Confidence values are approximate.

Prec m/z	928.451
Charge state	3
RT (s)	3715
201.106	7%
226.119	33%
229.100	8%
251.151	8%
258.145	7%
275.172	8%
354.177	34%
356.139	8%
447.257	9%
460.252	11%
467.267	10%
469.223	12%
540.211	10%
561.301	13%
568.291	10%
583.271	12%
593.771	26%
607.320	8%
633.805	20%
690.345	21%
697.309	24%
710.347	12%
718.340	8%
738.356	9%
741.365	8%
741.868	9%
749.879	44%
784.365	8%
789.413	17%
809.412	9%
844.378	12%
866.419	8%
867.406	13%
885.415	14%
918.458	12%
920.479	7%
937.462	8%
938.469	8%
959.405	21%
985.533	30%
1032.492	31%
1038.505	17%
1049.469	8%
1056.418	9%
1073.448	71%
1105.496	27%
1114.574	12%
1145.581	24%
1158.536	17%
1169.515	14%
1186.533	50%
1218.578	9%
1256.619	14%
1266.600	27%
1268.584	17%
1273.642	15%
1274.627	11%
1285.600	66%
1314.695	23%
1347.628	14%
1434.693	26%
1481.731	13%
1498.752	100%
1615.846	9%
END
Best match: HSMLNNFN(deam)NIVPQQLNEVENTAQK, secure, 98%
PTMs: deamidation on N8 | Molecular formula: C118H187N35O41S | Monoisotopic mass: 2782.3344 Da | Share of listed intensity explained: 68% | Precursor neutral mass: 2782.331 Da
Ion assignments:
* 226.12 = int PQ
* 258.15 = y2-NH3+
* 275.17 = y2+
* 354.18 = int PQQ
* 356.14 = b3+
* 447.26 = y4+
* 469.22 = b4+
* 561.30 = y5+
* 583.27 = b5+
* 593.77 = b10++
* 690.35 = y6+
* 697.31 = b6+
* 710.35 = int PQQLNE
* 741.37 = y13-NH3++
* 741.87 = y13-NH3++ iso1
* 749.88 = y13++
* 789.41 = y7+
* 844.38 = b7+
* 918.46 = y8+
* 959.41 = b8+
* 1032.49 = y9+
* 1038.51 = b18-H2O++
* 1056.42 = b9-NH3+
* 1073.45 = b9+
* 1145.58 = y10+
* 1158.54 = a10+
* 1169.52 = b10-NH3+
* 1186.53 = b10+
* 1256.62 = y11-NH3+
* 1268.58 = b11-NH3+
* 1273.64 = y11+
* 1285.60 = b11+
* 1481.73 = y13-NH3+
* 1498.75 = y13+

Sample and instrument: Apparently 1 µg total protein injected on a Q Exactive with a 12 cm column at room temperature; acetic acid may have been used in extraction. The digest was prepared with trypsin. Spectra were acquired by HCD fragmentation.